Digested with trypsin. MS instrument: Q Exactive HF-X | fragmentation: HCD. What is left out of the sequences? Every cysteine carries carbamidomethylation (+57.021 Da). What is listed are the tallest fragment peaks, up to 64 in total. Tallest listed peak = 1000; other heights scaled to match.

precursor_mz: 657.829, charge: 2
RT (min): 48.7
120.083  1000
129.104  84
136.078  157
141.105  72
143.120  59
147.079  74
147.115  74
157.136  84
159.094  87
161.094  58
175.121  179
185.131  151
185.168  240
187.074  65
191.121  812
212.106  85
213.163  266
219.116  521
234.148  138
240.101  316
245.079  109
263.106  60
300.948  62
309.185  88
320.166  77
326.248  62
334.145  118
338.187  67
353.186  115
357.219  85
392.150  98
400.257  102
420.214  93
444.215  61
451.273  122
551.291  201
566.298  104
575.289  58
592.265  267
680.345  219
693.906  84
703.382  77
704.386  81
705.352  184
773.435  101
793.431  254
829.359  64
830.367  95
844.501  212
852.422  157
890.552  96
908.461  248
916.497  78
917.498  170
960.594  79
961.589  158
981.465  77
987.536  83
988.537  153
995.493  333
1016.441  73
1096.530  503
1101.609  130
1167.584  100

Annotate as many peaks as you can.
[(175.121, "y1 +R"), (338.187, "y2 +Y"), (451.273, "y3 +L"), (566.298, "y4 +D"), (680.345, "y5 +N"), (793.431, "y6 +L"), (908.461, "y7 +D"), (995.493, "y8 +S"), (1167.584, "y10 +AT"), (219.116, "b2 +FA"), (320.166, "b3 +T"), (575.289, "y10-18^2"), (191.121, "a2"), (120.083, "F immonium"), (136.078, "Y immonium")]

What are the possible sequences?
1) FATSDLNDLYR, probability 0.99
Likely co-fragmented peptide: AFDEFLGDADSK [z=2] - y1 147.115, y2 234.148, b3 334.145, y4 420.214, y6 592.265, y7 705.352, y8 852.422, y9 981.465